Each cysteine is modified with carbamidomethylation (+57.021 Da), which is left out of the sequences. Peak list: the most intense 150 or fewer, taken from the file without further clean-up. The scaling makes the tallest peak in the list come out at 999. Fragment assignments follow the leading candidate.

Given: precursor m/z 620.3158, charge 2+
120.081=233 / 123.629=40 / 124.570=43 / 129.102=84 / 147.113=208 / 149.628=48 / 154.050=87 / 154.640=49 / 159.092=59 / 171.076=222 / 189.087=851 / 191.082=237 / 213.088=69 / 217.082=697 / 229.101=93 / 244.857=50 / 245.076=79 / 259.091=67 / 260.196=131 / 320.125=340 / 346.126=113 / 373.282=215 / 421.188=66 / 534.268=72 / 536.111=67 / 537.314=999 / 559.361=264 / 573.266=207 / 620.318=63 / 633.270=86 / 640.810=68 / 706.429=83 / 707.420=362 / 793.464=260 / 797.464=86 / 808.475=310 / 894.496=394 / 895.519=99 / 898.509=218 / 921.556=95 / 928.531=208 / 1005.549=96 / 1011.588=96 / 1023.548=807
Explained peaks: 147.113 y_1 +K | 260.196 y_2 +L | 373.282 y_3 +L | 559.361 y_4 +W | 706.429 y_5 +F | 793.464 y_6 +S | 894.496 y_7 +T | 1023.548 y_8 +E | 217.082 b_2 +SE | 346.126 b_3 +E | 129.102 y_1-H2O | 1005.549 y_8-H2O | 189.087 a_2 | 620.318 precursor 2+ | 259.091 int(EE) | 421.188 int(SFW) | 534.268 int(SFWL) | 120.081 imm(F) | 159.092 imm(W)
Peptide matches:
1. SEETSFWLLK (99%)
Mods: none
Monoisotopic mass: 1238.6183 Da
Matched intensity: 53%
Bonds covered: 8 of 9
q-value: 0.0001
Protein: Growth hormone-regulated TBC protein 1 (LOC113492861, A0A7E5VDH9)
Measured neutral mass: 1238.617 Da

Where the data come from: Species in the dataset: Spodoptera frugiperda and Trichoplusia ni. Recorded for this sample: strain: High Five; material: cells; extract: tryptic peptides, high pH reversed-phase prefractionated; method: MaxQuant Andromeda peak list, HCD FTMS. Cleaved with trypsin. Fragment m/z values are singly charged equivalents where a charge could be assigned, and as recorded otherwise.